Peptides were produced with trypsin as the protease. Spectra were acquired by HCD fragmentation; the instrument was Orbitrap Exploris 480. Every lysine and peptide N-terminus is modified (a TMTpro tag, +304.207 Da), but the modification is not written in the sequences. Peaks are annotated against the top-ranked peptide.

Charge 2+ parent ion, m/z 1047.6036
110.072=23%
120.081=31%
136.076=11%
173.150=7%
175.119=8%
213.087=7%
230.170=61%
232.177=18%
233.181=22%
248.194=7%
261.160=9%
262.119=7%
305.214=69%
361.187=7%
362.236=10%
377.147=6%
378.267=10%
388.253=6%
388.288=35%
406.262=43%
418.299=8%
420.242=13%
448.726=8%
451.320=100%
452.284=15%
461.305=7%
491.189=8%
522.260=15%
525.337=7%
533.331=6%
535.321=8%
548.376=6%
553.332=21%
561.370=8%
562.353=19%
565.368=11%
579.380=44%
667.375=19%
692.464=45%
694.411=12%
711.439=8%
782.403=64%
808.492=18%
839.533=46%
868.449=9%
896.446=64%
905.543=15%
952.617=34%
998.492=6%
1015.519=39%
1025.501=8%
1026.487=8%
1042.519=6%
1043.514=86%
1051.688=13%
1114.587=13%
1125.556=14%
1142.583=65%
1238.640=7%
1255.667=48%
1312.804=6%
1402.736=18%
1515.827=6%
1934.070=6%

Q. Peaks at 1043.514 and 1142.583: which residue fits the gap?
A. Observed difference: 99.069. Matching residue: valine (V). Residue mass: 99.068.

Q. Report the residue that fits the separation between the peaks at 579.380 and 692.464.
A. Gap of 113.084 observed, consistent with residue mass 113.084 for leucine or isoleucine (L/I).

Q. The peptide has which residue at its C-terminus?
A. K (lysine).

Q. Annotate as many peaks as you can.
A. 451.320 = y1; 579.380 = y2; 692.464 = y3; 839.533 = y4; 952.617 = y5; 1051.688 = y6; 1312.804 = y8; 406.262 = b1; 553.332 = b2; 667.375 = b3; 782.403 = b4; 896.446 = b5; 1043.514 = b6; 1142.583 = b7; 1255.667 = b8; 1402.736 = b9; 1515.827 = b10; 561.370 = y2-H2O; 562.353 = y2-NH3; 535.321 = b2-H2O; 1025.501 = b6-H2O; 1026.487 = b6-NH3; 1125.556 = b7-NH3; 1238.640 = b8-NH3; 378.267 = a1; 525.337 = a2; 868.449 = a5; 1015.519 = a6; 1114.587 = a7; 261.160 = int(LF); 262.119 = int(FN); 361.187 = int(NFV); 377.147 = int(FND); 491.189 = int(FNDN); 120.081 = imm. F; 305.214 = intact tag

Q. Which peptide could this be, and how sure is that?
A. TFNDNFVLFLQK - 99%

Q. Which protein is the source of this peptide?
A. Cytochrome P450 1A2 (Cyp1a2, P00186), residues 254 to 265.

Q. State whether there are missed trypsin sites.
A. Zero missed sites.

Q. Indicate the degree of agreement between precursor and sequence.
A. +5.7 ppm, based on a calculated m/z of 1047.5976.

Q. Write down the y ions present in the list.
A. y1, y2, y3, y4, y5, y6 and y8.